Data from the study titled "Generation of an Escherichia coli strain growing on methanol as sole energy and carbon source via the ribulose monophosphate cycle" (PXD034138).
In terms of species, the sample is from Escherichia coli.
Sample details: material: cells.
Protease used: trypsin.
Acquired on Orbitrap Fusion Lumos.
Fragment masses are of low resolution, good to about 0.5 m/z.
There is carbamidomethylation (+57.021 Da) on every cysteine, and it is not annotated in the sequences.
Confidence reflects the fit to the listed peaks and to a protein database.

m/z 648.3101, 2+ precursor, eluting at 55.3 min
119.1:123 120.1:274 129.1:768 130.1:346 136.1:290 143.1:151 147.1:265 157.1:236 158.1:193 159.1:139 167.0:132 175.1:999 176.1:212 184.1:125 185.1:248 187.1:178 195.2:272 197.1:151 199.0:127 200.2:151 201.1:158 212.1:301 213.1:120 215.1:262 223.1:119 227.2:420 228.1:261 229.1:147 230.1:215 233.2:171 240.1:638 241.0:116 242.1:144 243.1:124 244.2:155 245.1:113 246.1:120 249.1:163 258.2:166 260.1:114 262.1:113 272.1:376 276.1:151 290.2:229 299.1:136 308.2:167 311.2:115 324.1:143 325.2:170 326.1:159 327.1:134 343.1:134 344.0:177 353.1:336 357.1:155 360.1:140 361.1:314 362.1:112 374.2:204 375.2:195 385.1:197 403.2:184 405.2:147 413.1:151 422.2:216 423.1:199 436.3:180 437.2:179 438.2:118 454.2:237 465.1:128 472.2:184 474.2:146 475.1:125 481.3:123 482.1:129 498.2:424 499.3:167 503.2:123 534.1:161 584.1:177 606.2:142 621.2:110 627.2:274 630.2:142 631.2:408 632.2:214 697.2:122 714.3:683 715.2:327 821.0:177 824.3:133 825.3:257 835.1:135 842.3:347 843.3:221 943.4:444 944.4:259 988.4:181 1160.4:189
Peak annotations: {"175.1": "y1 +R", "361.1": "y2 +W", "498.2": "y3 +H", "627.2": "y4 +E", "714.3": "y5 +S", "842.3": "y6 +Q", "943.4": "y7 +T", "472.2": "y7++", "240.1": "b2 +[Gln->pyro-Glu]-QQ", "353.1": "b3 +I", "454.2": "b4 +T", "343.1": "y2-H2O", "697.2": "y5-NH3", "824.3": "y6-H2O", "825.3": "y6-NH3", "436.3": "b4-H2O", "212.1": "a2", "159.1": "immonium W", "362.1": "y2 13C", "499.3": "y3 13C", "715.2": "y5 13C", "843.3": "y6 13C", "944.4": "y7 13C"}
Candidate peptides: {"[Gln->pyro-Glu]-QQITQSEHWR": 0.99}
Modified residues: cyclisation to pyroglutamate on the N-terminus
Elemental formula: C56H82N18O18
Monoisotopic mass: 1294.6054 Da
Explained intensity: 34%
Backbone bonds with an ion: 8 of 9
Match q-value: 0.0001
Precursor neutral mass: 1294.606 Da
Stretches of unproven order: Q1-Q2